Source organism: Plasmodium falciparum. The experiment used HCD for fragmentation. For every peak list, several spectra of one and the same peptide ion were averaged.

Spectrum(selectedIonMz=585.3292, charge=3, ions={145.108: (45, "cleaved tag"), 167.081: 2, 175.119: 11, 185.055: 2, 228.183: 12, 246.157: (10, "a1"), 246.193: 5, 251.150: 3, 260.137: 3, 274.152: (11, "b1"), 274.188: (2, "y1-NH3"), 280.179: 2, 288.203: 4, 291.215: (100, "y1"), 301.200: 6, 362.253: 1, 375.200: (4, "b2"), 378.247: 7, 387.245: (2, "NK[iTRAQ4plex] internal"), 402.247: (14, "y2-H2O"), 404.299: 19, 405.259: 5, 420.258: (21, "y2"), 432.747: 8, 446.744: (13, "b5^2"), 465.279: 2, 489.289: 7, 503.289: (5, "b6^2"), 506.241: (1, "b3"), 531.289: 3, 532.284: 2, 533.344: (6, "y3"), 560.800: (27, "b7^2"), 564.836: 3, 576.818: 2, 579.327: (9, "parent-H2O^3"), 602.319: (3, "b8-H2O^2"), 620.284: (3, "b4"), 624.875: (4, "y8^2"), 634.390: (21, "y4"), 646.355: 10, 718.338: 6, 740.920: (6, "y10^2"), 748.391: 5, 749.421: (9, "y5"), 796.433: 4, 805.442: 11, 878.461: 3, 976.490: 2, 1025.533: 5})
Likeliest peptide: [iTRAQ4plex]-ETMNK[iTRAQ4plex]IDTIEK[iTRAQ4plex]
Confidence: very strong
Elemental formula: C67[13C]9H132N17[15N]3O24S | Theoretical neutral mass: 1752.9657 Da | Explained intensity: 67% | Protein match: Surface protein P113 (P113, Q8ILP3) | Order not shown by the fragments: none